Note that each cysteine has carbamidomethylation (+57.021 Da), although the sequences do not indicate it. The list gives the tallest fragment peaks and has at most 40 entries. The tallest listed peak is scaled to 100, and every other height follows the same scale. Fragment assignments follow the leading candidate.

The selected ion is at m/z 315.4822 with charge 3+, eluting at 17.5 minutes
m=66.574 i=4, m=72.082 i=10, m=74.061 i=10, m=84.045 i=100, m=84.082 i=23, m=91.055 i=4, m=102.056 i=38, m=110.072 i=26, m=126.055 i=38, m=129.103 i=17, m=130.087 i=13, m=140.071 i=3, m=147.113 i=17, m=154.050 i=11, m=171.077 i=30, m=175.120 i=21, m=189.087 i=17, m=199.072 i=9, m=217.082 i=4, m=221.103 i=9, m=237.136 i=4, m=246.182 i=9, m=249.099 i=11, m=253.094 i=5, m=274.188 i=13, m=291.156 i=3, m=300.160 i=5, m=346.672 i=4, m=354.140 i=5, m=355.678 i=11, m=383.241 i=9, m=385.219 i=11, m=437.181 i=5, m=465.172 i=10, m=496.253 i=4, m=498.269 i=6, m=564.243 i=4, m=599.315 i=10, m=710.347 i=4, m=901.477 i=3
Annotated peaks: imm(E-H2O) at 84.045; a1 at 102.056; imm(H) at 110.072; imm(K-NH3) at 84.082; y1 at 147.113; y1-H2O at 129.103; a2 at 189.087; y1-NH3 at 130.087; y6-H2O^2 at 355.678; imm(V) at 72.082; y5 at 599.315; y1^2 at 74.061; b2-H2O at 199.072; y3 at 383.241; y2 at 246.182; y4 at 498.269; y5^2 at 300.160; int(TDH) at 354.140; b2 at 217.082; y6-H2O at 710.347; y5-H2O^2 at 291.156
Sequence: ESETDHVK
Probability: 99%
Other candidates: -
Formula: C38H61N11O17 | Monoisotopic mass: 943.4247 Da | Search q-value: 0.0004 | Neutral mass: 943.425 Da | Order not fixed by the main ion series: E1-S2

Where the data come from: Digested with trypsin. These spectra were measured on Q Exactive Plus.